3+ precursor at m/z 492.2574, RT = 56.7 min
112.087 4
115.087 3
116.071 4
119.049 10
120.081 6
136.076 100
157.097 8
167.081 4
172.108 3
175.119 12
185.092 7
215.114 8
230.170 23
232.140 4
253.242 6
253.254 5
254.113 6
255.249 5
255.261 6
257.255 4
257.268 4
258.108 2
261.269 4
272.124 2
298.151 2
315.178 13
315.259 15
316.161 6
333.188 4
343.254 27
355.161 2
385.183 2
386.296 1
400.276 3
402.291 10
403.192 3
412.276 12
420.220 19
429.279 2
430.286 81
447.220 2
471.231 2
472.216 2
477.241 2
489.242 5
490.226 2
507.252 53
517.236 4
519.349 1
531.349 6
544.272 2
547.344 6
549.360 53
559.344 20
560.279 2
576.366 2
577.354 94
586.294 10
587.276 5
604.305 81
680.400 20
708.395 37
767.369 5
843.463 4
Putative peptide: [TMT6plex]-LSFMYPSSTGR [almost certain, 99%]
PTMs: a TMT 6/10/11-plex tag on the N-terminus
Calculated monoisotopic mass: 1473.7489 Da
Precursor mass error: +1.0 ppm
Share of listed intensity explained: 88%
Backbone bonds with an ion: 10 of 10
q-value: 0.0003
Taxon: Pisum sativum
Stretches of unproven order: none
Matched peaks:
imm(R-NH3): 112.087
imm(F): 120.081
imm(Y): 136.076
internal PS-CO: 157.097
internal PS-H2O: 167.081
y1: 175.119
internal PS: 185.092
y2-NH3: 215.114
intact tag: 230.170
y2: 232.140
internal PSS-H2O: 254.113
internal PSS: 272.124
y3-H2O: 315.178
a1: 315.259
y3-NH3: 316.161
y3: 333.188
b1: 343.254
a2: 402.291
y4-NH3: 403.192
b2-H2O: 412.276
y4: 420.220
b2: 430.286
y5-H2O: 489.242
y5-NH3: 490.226
y5: 507.252
a3: 549.360
b3-H2O: 559.344
b3: 577.354
y6-H2O: 586.294
y6-NH3: 587.276
y6: 604.305
a4: 680.400
b4: 708.395
y7: 767.369

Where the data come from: The material is from Lathyrus oleraceus subsp. oleraceus. Sample conditions: material: seed protein isolate. Digested with trypsin. Mass spectrometer used: Q Exactive.